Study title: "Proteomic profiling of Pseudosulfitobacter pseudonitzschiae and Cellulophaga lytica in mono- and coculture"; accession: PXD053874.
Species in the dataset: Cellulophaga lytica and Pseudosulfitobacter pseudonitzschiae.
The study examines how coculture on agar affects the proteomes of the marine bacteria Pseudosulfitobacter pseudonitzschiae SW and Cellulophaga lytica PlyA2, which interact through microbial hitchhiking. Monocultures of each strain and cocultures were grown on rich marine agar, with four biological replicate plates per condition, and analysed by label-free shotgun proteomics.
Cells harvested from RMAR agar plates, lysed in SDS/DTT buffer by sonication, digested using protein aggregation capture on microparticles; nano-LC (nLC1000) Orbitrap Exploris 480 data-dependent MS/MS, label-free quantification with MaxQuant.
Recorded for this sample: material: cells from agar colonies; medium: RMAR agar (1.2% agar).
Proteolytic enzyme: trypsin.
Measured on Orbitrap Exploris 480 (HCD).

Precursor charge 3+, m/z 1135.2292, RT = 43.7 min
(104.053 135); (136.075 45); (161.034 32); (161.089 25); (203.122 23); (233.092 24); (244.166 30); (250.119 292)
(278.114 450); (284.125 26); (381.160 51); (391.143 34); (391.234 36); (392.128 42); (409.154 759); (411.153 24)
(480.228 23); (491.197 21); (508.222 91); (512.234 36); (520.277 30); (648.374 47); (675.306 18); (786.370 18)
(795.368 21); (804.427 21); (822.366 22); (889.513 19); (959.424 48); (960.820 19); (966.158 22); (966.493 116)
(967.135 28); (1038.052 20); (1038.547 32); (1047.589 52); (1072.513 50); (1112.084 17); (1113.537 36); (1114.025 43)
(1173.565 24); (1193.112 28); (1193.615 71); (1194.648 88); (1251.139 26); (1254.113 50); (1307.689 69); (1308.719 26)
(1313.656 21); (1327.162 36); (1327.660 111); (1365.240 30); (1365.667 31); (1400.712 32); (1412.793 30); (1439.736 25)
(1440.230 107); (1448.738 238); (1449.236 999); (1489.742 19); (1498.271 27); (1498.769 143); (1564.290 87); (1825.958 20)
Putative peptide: NYMVPADLDYFHLTSNNTIFGTQIKEFPK [strong]
Mods: none
Molecular formula: C157H231N37O46S
Precursor error: +1.9 ppm
Matched intensity: 55%
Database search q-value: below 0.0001
Source protein: Phosphoserine aminotransferase (serC, F0RCS5)
Precursor neutral mass: 3402.666 Da
Order taken from the database: N1-Y2, P5-D9, Y10-F11, H12-I19, G21-T22, Q23-I24, P28-K29
Peak assignments:
m/z 104.053: Imm-M
m/z 136.075: Imm-Y
m/z 244.166: y2
m/z 250.119: a2
m/z 278.114: b2
m/z 284.125: internal-PAD
m/z 381.160: a3
m/z 391.143: b3-H2O
m/z 391.234: y3
m/z 392.128: b3-NH3
m/z 409.154: b3
m/z 480.228: a4
m/z 491.197: b4-NH3
m/z 508.222: b4
m/z 512.234: internal-PADLD
m/z 520.277: y4
m/z 648.374: y5
m/z 889.513: y7
m/z 1038.052: y18 2+
m/z 1038.547: y18 2+ isotope
m/z 1047.589: y9
m/z 1193.112: y20 2+
m/z 1193.615: y20 2+ isotope
m/z 1194.648: y10
m/z 1439.736: y25-H2O 2+
m/z 1440.230: y25-NH3 2+
m/z 1448.738: y25 2+
m/z 1489.742: y26-NH3 2+
m/z 1498.271: y26 2+